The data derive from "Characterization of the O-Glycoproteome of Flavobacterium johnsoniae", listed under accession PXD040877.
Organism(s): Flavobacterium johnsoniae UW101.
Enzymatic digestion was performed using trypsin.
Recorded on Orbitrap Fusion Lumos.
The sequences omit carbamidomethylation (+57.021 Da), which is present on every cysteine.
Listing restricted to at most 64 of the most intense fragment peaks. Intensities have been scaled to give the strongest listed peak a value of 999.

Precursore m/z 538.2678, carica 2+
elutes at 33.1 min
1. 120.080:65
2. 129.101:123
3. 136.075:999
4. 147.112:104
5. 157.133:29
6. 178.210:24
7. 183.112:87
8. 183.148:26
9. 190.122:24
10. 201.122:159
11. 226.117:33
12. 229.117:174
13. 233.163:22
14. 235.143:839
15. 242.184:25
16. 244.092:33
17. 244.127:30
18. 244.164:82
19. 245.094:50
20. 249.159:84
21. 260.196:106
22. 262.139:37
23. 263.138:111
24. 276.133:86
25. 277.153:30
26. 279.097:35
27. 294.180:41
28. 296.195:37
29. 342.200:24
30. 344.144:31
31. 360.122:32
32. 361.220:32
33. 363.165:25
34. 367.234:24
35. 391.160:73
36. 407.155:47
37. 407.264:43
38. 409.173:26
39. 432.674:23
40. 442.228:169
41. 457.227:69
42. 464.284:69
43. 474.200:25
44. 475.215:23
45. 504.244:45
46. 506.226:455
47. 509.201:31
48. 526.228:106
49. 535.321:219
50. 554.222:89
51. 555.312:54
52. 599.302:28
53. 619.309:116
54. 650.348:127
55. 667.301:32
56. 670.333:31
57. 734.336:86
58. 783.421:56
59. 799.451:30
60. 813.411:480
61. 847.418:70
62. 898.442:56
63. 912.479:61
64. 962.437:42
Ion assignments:
506.226 y4
229.117 b2
442.228 y4-CH4SO
201.122 a2
129.101 y1-H2O
619.309 y5
147.112 y1
734.336 y6
391.160 y3-H2O
847.418 y7
457.227 b4
898.442 y8-CH4SO
783.421 y7-CH4SO
555.312 y5-CH4SO
962.437 y8
262.139 y2
360.122 int. PM[Oxidation]D
344.144 int. DLD
670.333 y6-CH4SO
244.127 y2-H2O
409.173 y3
342.200 b3
Proposed sequence: LDLDIPM[Oxidation]DK
Probability: 0.99
Chemical formula: C46H78N10O17S
Calculated mass: 1074.5267 Da
Precursor error: -5.3 ppm
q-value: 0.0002
Observed mass: 1074.521 Da
Order taken from the database: none